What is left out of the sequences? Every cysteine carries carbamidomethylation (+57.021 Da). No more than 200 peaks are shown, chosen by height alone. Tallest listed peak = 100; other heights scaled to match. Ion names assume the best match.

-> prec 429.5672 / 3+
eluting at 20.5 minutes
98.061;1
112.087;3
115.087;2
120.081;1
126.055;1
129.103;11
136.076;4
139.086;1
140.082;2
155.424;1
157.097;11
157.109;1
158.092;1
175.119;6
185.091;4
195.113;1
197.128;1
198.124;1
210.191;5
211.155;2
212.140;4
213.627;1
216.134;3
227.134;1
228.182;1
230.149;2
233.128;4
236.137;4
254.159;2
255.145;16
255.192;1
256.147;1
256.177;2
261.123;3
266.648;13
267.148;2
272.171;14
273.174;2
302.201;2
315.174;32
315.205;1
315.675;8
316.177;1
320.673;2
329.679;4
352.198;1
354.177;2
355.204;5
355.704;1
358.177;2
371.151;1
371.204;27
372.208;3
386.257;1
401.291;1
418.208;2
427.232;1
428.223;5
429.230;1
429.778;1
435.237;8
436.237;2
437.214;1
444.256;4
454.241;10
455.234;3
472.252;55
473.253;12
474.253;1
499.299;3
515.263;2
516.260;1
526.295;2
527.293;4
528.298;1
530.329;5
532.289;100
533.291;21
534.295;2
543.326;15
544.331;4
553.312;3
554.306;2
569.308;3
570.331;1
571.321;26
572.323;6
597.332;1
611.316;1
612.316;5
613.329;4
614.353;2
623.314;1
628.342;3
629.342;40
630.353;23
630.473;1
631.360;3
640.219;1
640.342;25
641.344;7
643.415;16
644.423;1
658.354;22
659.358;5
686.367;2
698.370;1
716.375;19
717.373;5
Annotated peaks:
- 175.119: y(1)
- 272.171: y(2)
- 435.237: y(3)
- 532.289: y(4)
- 266.648: y(4)(2+)
- 629.342: y(5)
- 315.174: y(5)(2+)
- 716.375: y(6)
- 256.177: b(2)
- 371.204: b(3)
- 472.252: b(4)
- 571.321: b(5)
- 658.354: b(6)
- 329.679: b(6)(2+)
- 157.109: y(1)-H2O
- 158.092: y(1)-NH3
- 254.159: y(2)-H2O
- 255.145: y(2)-NH3
- 418.208: y(3)-NH3
- 515.263: y(4)-NH3
- 612.316: y(5)-NH3
- 120.081: b(2)-NH3(2+)
- 354.177: b(3)-NH3
- 454.241: b(4)-H2O
- 553.312: b(5)-H2O
- 640.342: b(6)-H2O
- 320.673: b(6)-H2O(2+)
- 228.182: a(2)
- 444.256: a(4)
- 543.326: a(5)
- 157.097: int. SP-CO
- 185.091: int. SP
- 195.113: int. PP
- 233.128: int. PY-CO
- 261.123: int. PY
- 358.177: int. PPY
- 112.087: immonium R-NH3
- 136.076: immonium Y
- 256.147: y(2)-NH3 isotope
- 267.148: y(4)(2+) isotope
- 273.174: y(2) isotope
- 315.675: y(5)(2+) isotope
- 316.177: y(5)(2+) 2nd isotope
- 372.208: b(3) isotope
- 436.237: y(3) isotope
- 473.253: b(4) isotope
- 474.253: b(4) 2nd isotope
- 533.291: y(4) isotope
- 534.295: y(4) 2nd isotope
- 544.331: a(5) isotope
- 572.323: b(5) isotope
- 641.344: b(6)-H2O isotope
- 659.358: b(6) isotope
- 717.373: y(6) isotope
Call: RVDTVSPPYPR
Confidence: confident, 99%
Modifications: none; Molecular formula: C57H91N17O17; Theoretical neutral mass: 1285.6779 Da; Precursor error: +1.5 ppm; Cleavages seen: 9 of 10; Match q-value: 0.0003; Protein: Vitronectin (VTN, A0A384CFD0); Position in protein: 445-455; Precursor neutral mass: 1285.680 Da; Stretches of unproven order: R1-V2

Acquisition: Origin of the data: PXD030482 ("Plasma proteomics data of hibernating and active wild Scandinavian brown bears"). Organism(s): Ursus arctos arctos. Proteolytic enzyme: trypsin. Peptides were fragmented with HCD and the spectra were recorded on Q Exactive HF.